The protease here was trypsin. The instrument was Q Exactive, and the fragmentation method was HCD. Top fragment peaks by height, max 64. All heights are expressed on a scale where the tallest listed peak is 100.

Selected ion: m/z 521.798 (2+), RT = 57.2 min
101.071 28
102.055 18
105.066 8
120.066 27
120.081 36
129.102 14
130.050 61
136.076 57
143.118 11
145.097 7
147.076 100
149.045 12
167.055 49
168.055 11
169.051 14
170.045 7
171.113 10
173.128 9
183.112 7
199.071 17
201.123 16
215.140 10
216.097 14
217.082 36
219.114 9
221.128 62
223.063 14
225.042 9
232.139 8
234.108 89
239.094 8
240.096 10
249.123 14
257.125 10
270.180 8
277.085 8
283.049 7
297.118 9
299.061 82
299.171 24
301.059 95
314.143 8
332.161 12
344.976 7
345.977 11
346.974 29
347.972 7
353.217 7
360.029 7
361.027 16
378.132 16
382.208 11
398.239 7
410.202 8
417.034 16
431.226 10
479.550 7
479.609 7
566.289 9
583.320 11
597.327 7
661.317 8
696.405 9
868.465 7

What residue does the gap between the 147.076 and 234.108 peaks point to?
The distance between the peaks is 87.032, which fits the residue mass of serine (S), 87.032.

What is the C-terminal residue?
Glutamine, symbol Q.

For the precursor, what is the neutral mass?
1041.581 Da, from (m/z − 1.00728) × 2.

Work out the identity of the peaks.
[(147.076, "y1"), (234.108, "y2"), (270.180, "b3"), (398.239, "b4"), (583.320, "b6"), (696.405, "b7"), (130.050, "y1-NH3"), (216.097, "y2-H2O"), (217.082, "y2-NH3"), (566.289, "b6-NH3"), (129.102, "a2"), (299.171, "int GIQ"), (314.143, "int QQG"), (101.071, "immonium Q")]

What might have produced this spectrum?
VGIQQGLLSQ (very high)

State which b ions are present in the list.
b3, b4, b6 and b7.